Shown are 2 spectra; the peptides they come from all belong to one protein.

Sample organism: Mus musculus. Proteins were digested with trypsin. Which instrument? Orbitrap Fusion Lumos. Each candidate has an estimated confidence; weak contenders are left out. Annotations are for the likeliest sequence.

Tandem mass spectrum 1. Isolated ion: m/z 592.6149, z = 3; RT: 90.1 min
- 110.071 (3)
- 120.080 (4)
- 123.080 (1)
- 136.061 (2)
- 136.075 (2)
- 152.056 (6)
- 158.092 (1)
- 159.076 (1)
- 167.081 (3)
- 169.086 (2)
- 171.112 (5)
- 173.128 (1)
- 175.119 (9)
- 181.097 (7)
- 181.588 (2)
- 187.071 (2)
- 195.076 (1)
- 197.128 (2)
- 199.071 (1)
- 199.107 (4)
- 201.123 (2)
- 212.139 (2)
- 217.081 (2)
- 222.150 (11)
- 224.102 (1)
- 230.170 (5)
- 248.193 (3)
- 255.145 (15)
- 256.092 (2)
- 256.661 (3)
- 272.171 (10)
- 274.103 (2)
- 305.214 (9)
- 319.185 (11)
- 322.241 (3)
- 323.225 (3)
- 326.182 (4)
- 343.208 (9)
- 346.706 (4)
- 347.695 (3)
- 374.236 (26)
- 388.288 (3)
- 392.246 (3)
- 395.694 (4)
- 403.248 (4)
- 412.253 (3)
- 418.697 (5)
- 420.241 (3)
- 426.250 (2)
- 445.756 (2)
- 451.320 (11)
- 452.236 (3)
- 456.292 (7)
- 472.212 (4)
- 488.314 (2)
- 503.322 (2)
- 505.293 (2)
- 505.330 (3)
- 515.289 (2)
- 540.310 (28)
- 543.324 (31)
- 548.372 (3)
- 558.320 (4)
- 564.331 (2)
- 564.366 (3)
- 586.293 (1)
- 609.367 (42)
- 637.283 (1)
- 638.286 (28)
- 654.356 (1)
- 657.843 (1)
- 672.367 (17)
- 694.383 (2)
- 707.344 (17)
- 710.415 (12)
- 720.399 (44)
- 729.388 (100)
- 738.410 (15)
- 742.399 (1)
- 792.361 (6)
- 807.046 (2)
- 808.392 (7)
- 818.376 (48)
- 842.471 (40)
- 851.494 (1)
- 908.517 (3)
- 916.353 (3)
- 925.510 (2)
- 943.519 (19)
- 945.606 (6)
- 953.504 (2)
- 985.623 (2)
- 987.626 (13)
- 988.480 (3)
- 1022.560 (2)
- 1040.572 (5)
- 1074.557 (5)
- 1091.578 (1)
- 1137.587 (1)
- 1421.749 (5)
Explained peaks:
* 175.119 = y1 +R
* 272.171 = y2 +P
* 343.208 = y3 +A
* 456.292 = y4 +L
* 543.324 = y5 +S
* 672.367 = y6 +E
* 729.388 = y7 +G
* 842.471 = y8 +L
* 943.519 = y9 +T
* 1040.572 = y10 +P
* 472.212 = b1 +[+304.2071]-S[+79.9663]
* 158.092 = y1-NH3
* 255.145 = y2-NH3
* 326.182 = y3-NH3
* 654.356 = y6-H2O
* 925.510 = y9-H2O
* 1022.560 = y10-H2O
* 638.286 = b3-H3PO4
* 916.353 = b5-H2O
* 256.092 = GES-H2O internal
* 274.103 = GES internal
* 305.214 = whole tag
Leading candidate: [+304.2071]-S[+79.9663]PS[+79.9663]PTLGESLAPR
How sure: high

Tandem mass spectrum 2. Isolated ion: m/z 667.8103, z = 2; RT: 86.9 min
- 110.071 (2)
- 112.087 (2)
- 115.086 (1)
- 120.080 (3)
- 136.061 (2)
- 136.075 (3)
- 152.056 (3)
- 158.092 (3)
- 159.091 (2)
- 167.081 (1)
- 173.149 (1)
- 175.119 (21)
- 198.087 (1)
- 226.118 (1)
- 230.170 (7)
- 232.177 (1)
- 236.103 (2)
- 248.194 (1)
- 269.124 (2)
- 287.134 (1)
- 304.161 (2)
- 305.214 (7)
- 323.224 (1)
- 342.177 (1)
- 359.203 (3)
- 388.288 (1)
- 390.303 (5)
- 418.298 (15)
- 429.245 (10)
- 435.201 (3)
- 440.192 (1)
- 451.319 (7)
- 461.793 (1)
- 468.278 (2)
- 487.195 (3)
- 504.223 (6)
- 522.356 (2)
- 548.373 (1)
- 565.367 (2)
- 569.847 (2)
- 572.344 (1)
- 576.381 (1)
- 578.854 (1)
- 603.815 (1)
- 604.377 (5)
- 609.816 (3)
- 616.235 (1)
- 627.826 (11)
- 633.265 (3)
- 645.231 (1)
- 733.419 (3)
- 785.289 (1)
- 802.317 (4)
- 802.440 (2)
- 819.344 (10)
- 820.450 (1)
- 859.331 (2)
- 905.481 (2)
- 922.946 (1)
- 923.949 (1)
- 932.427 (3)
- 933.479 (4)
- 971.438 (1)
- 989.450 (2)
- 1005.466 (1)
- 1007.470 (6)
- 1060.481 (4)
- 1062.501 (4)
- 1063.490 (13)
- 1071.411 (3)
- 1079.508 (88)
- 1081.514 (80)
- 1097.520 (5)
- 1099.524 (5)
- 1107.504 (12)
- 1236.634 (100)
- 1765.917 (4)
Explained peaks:
* 175.119 = y1 +R
* 304.161 = y2 +E
* 435.201 = y3 +M
* 418.298 = b1 +[+304.2071]-L
* 604.377 = b2 +W
* 733.419 = b3 +E
* 158.092 = y1-NH3
* 287.134 = y2-NH3
* 504.223 = y4-H3PO4
* 633.265 = y5-H3PO4
* 819.344 = y6-H3PO4
* 802.440 = b4-H3PO4
* 933.479 = b5-H3PO4
* 390.303 = a1
* 576.381 = a2
* 112.087 = R-NH3 immonium
* 159.091 = W immonium
* 305.214 = whole tag
Leading candidate: [+304.2071]-LWES[+79.9663]MER
How sure: high

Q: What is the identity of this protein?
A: Pleckstrin homology-like domain family B member 1 (Phldb1, Q6PDH0).

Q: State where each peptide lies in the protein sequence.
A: SPSPTLGESLAPR (520-532), LWESMER (680-686).

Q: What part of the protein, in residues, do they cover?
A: 20 out of 1371 residues (1%).